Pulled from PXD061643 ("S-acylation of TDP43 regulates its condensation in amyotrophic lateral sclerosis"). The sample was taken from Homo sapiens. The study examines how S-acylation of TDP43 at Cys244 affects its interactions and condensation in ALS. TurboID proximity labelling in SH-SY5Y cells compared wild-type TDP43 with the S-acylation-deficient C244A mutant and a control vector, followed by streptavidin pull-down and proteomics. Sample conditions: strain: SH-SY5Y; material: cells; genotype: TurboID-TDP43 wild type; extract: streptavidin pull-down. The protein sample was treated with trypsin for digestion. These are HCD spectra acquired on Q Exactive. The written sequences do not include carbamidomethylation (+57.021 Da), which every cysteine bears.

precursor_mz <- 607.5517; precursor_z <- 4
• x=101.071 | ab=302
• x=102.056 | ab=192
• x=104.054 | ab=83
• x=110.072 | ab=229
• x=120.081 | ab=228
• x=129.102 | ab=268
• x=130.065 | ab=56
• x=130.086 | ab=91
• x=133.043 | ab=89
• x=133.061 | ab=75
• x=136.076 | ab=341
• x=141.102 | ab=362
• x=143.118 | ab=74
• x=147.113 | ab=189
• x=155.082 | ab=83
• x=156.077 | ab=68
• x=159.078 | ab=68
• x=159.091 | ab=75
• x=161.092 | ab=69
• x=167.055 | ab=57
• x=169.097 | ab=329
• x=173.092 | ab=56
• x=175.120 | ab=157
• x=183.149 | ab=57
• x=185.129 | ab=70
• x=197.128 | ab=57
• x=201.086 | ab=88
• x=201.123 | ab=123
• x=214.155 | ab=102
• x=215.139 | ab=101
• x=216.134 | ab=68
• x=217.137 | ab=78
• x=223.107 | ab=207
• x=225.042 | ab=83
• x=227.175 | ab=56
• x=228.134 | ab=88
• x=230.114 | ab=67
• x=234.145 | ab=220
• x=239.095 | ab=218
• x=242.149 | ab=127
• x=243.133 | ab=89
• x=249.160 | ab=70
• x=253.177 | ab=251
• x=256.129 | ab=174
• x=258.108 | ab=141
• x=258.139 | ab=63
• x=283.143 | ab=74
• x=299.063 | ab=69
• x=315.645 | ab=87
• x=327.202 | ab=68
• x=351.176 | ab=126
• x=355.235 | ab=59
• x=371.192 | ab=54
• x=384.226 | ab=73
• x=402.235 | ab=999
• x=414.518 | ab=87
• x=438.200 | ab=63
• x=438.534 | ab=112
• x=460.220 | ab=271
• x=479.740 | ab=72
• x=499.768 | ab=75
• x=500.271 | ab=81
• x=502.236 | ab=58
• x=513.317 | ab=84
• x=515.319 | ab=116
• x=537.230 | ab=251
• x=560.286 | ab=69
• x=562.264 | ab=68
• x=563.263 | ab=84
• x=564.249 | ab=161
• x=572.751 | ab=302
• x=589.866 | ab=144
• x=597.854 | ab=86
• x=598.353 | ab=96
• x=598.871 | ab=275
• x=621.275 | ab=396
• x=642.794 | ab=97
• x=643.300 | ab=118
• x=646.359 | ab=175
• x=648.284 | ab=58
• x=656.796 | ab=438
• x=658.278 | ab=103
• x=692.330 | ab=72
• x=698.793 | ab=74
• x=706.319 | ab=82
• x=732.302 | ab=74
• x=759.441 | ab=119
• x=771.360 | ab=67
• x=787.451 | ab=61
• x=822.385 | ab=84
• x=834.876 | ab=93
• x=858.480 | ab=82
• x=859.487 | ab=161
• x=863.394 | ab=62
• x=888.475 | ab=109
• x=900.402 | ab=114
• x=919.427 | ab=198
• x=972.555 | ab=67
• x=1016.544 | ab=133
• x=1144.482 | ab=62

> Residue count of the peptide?
Residue count: 24.

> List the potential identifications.
PAPGFHHGDGPGNAVQEIMIPASK, 0.99

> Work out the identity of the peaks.
y4 at 402.235 | b14++ at 656.796 | b13++ at 621.275 | a2 at 141.102 | b2 at 169.097 | imm. Q at 101.071 | y1-H2O at 129.102 | imm. H at 110.072 | imm. F at 120.081 | y2 at 234.145 | imm. E at 102.056 | y1 at 147.113 | y6 at 646.359 | internal PAS at 256.129 | b12++ at 564.249 | y9 at 1016.544 | y7 at 759.441 | y5 at 515.319 | y8 at 888.475 | b17++ at 834.876 | y1-NH3 at 130.086 | b13+++ at 414.518 | imm. M at 104.054 | b15++ at 706.319 | y9-NH3++ at 500.271 | y9-H2O++ at 499.768 | y4-H2O at 384.226 | y5-H2O++ at 249.160 | y2-H2O at 216.134 | b14+++ at 438.200 | internal QEIM at 502.236 | b14-NH3++ at 648.284 | internal QEI at 371.192

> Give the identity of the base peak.
At m/z 402.235 the ion is y4, which denotes the last 4 residues (PASK), charge 1+.

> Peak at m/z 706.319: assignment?
The peak at m/z 706.319 belongs to b15++, i.e. the first 15 residues (PAPGFHHGDGPGNAV), charge 2+.